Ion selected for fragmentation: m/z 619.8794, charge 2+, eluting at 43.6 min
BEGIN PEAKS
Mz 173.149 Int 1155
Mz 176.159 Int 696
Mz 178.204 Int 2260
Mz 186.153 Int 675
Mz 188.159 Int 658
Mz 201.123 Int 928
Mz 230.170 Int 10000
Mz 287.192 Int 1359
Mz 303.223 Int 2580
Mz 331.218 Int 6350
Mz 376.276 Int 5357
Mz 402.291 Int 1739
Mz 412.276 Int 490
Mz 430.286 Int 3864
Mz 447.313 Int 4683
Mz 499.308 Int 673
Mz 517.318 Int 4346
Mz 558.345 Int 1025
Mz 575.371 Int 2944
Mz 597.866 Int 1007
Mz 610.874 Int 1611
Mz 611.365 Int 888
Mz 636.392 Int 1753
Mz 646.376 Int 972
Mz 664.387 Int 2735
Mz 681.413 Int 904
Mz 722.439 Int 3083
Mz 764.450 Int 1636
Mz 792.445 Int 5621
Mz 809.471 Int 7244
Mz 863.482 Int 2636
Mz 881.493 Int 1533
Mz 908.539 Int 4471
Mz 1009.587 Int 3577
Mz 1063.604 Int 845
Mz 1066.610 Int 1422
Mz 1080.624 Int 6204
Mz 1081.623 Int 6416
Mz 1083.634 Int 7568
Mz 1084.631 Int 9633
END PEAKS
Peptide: [+229.1629]-TVSFQAK[+229.1629]
Est. probability: 99%
Monoisotopic mass: 1237.7436 Da; Intensity explained: 62%; Bond coverage: 6 of 6
Marked peaks: 230.170 (intact tag), 303.223 (a1), 331.218 (b1), 376.276 (y1), 402.291 (a2), 412.276 (b2-H2O), 430.286 (b2), 447.313 (y2), 499.308 (b3-H2O), 517.318 (b3), 558.345 (y3-NH3), 575.371 (y3), 610.874 (precursor-H2O++), 611.365 (precursor-NH3++), 636.392 (a4), 646.376 (b4-H2O), 664.387 (b4), 722.439 (y4), 764.450 (a5), 792.445 (b5), 809.471 (y5), 863.482 (b6), 908.539 (y6)

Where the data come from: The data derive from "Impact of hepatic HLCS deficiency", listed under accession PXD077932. The sample under study is from Mus musculus. Recorded for this sample: run type: fraction series; material: liver; genotype: Hlcs floxed; time: 24 h fasted; tmt mix: eGFP-injected control and iCre-injected Hlcs liver knockout; fraction: 10. The protease here was trypsin. Tandem mass spectra were obtained on Orbitrap Fusion Lumos by means of HCD fragmentation.